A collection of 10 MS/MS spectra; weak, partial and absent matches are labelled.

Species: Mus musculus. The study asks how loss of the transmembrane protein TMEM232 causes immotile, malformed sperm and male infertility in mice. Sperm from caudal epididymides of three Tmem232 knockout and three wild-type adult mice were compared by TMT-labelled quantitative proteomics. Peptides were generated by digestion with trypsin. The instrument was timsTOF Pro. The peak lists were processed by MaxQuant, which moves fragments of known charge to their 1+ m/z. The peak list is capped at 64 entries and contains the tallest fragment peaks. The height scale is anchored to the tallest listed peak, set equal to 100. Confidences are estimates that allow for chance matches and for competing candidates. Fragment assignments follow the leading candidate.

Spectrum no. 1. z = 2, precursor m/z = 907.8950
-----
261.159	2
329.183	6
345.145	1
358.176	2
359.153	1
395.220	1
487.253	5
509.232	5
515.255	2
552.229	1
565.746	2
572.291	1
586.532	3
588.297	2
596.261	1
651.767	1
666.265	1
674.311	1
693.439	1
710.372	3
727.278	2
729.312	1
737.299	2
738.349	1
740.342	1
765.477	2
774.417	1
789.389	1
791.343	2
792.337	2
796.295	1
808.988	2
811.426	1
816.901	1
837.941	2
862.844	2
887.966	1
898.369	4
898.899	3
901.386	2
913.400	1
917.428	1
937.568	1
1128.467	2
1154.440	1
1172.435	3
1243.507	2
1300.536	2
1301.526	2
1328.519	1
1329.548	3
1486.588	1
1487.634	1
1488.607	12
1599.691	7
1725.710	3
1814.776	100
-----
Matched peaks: no ion series assigned
Interpretation: unassigned

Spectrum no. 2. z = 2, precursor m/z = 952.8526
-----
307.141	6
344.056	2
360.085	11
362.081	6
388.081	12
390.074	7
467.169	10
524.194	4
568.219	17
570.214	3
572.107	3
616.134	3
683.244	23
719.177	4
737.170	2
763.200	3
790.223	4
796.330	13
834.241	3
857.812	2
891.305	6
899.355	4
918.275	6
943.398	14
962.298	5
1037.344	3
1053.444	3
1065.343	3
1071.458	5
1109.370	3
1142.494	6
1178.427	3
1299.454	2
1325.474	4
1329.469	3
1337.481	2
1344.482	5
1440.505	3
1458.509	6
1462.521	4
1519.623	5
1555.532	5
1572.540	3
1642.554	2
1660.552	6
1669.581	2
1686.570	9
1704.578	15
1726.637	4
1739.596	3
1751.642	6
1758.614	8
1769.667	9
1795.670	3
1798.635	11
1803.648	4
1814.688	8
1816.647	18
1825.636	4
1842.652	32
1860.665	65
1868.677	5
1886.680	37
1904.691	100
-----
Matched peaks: 307.141 = y2; 467.169 = y3; 568.219 = y4; 683.244 = y5; 796.330 = y6; 943.398 = y7; 962.298 = b8; 1053.444 = y8-H2O; 1071.458 = y8; 1109.370 = b9; 1142.494 = y9; 1337.481 = b11; 1686.570 = y13-H2O; 1704.578 = y13; 1758.614 = b14; 1803.648 = y14
Interpretation: TVM[+15.9949]DDFAQFLDTC[+57.0215]C[+57.0215]K and a calcium ion in place of two protons (+37.947 Da), position not fixed by the fragments (90%)
Species: Mus musculus

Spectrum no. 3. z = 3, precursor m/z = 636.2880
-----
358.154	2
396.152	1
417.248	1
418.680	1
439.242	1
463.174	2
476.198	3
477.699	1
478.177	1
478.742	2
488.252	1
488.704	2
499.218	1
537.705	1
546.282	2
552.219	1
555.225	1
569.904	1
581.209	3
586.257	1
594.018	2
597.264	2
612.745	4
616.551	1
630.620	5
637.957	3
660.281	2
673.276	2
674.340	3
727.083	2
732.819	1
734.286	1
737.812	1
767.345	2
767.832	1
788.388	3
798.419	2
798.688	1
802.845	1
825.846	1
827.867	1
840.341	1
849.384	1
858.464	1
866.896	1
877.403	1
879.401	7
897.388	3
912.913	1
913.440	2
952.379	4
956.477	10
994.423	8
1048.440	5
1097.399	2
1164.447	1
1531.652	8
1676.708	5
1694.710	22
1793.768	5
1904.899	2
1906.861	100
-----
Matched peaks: 417.248 = y3; 476.198 = b8 2+; 478.742 = y8 2+; 546.282 = y4; 555.225 = y9 2+; 612.745 = y10 2+; 630.620 = parent-NH3 3+; 660.281 = y11-H2O 2+; 674.340 = y5; 737.812 = y12 2+; 788.388 = y6; 798.419 = b7; 897.388 = y15 2+; 956.477 = y8; 1048.440 = b9; 1531.652 = y13; 1676.708 = y14-H2O; 1694.710 = y14; 1793.768 = y15; 1906.861 = parent
Interpretation: IVYGHLDDPANQEIER with a calcium ion in place of two protons (+37.947 Da); the site is not settled (90%)
Species: Mus musculus

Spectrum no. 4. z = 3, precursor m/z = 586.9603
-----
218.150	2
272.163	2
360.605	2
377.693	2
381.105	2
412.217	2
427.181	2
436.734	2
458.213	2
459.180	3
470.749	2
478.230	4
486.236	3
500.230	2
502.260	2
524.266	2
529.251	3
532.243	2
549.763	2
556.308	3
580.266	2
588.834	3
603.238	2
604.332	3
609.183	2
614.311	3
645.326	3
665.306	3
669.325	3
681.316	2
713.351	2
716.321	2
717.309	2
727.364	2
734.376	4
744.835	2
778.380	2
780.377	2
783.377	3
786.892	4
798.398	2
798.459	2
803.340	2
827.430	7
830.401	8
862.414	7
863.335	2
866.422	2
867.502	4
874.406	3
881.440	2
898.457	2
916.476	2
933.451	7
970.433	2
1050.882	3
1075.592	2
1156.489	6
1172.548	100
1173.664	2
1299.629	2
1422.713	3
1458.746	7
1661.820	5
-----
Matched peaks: 218.150 = y2; 604.332 = y5; 713.351 = b7; 778.380 = y14-NH3 2+; 786.892 = y14 2+; 830.401 = y15 2+; 862.414 = y7; 933.451 = y8
Interpretation: VSDLTT[-18.0106]NLAEEEEKAK (15%); VSDLT[-18.0106]TNLAEEEEKAK (15%); VSD[-18.0106]LTTNLAEEEEKAK (10%)
Positional isomers that this scan does not fully resolve.

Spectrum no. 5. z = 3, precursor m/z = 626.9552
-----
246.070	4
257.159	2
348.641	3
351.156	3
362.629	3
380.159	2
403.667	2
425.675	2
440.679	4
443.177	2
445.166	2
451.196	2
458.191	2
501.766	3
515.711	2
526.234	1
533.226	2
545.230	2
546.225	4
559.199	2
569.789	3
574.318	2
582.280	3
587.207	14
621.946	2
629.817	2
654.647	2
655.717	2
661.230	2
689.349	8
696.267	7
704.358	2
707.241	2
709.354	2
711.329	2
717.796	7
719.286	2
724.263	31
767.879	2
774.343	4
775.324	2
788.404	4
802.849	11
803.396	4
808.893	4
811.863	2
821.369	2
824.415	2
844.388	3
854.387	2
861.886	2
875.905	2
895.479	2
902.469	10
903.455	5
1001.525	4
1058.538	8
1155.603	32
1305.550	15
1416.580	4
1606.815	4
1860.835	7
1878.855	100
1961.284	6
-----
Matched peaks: no ion series assigned
Interpretation: no confident match

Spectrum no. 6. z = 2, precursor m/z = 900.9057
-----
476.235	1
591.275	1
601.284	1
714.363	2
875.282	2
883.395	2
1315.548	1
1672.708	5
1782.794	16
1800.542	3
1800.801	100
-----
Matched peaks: 591.275 = y5; 601.284 = b5; 714.363 = b6; 875.282 = y7; 1315.548 = y11; 1672.708 = y14; 1800.801 = parent
Interpretation: KLEDDILVMDDQNSK with a calcium ion in place of two protons (+37.947 Da); the site is not settled (40%)

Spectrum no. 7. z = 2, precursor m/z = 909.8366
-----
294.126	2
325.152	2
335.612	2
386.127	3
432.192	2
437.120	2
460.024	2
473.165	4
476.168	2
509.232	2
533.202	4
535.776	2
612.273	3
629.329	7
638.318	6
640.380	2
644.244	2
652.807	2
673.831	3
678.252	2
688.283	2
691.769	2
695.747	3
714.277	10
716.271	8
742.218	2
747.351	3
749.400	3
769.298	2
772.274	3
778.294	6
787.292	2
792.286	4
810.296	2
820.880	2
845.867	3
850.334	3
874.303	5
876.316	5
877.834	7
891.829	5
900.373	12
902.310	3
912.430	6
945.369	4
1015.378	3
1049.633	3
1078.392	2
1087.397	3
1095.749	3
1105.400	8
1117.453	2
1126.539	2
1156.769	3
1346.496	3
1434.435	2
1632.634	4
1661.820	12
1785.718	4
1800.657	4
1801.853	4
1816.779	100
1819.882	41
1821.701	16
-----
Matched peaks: 473.165 = y4; 714.277 = y7; 810.296 = b15-H2O 2+; 874.303 = y8; 877.834 = parent-CH4SO 2+; 945.369 = b8; 1087.397 = b9-H2O; 1105.400 = b9; 1346.496 = b12
Interpretation: GKDPC[+57.0215]EEEC[+57.0215]PGSSM[+15.9949]GY (55%)

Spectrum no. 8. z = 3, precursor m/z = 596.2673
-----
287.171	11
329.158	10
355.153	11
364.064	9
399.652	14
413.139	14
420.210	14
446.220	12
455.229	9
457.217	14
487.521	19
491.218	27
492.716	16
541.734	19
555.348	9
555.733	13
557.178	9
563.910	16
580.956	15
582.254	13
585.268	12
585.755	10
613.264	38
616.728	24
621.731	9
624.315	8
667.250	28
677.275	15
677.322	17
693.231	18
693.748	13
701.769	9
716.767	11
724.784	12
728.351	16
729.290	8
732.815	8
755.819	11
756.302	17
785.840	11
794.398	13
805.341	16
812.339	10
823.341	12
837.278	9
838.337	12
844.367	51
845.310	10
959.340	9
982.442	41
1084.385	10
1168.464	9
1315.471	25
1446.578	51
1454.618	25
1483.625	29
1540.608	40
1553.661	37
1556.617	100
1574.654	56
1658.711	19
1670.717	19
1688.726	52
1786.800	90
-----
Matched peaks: 287.171 = y3-H2O; 329.158 = int. AWA; 555.348 = b5; 616.728 = y10 2+; 667.250 = y11 2+; 677.322 = y6; 844.367 = y14 2+; 959.340 = y8; 1315.471 = y11-H2O; 1446.578 = y12; 1553.661 = b13; 1556.617 = y13-H2O; 1574.654 = y13; 1670.717 = y14-NH3; 1786.800 = parent
Interpretation: VLQLTSWDEDAWASK, carrying a calcium ion in place of two protons (+37.947 Da) at an undetermined site (90%)
Species: Mus musculus

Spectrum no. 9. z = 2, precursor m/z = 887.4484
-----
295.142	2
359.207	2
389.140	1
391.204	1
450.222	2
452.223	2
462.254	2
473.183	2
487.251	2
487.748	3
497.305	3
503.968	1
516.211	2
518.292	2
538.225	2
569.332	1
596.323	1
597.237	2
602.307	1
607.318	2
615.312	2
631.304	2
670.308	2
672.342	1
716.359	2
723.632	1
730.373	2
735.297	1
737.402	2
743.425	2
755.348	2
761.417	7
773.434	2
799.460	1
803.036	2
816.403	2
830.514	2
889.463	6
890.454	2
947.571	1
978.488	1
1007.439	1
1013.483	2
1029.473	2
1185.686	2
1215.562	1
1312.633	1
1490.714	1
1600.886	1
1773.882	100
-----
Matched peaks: 487.251 = y7 2+; 672.342 = b6; 761.417 = y5; 1013.483 = b9; 1215.562 = y9-H2O; 1490.714 = y11; 1773.882 = parent
Interpretation: GLLWAMEPDRPFWR (55%)

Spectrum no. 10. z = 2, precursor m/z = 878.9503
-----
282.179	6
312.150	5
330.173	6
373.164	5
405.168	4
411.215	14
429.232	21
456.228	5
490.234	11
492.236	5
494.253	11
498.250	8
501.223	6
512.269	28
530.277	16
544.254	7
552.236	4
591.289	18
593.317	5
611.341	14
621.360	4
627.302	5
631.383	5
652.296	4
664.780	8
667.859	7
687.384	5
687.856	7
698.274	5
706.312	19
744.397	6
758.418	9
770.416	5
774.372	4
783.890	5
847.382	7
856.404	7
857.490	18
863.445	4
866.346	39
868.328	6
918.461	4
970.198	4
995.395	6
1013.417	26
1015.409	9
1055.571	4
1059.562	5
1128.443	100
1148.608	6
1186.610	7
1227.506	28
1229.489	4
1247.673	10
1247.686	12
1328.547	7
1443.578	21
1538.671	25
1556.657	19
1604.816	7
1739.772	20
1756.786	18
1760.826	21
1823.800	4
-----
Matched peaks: 667.859 = b12 2+; 687.384 = b6; 687.856 = b13-NH3 2+; 758.418 = b7; 857.490 = b8; 1148.608 = b10; 1247.673 = b11
Interpretation: HPELPLAVYQVSGEFA (80%)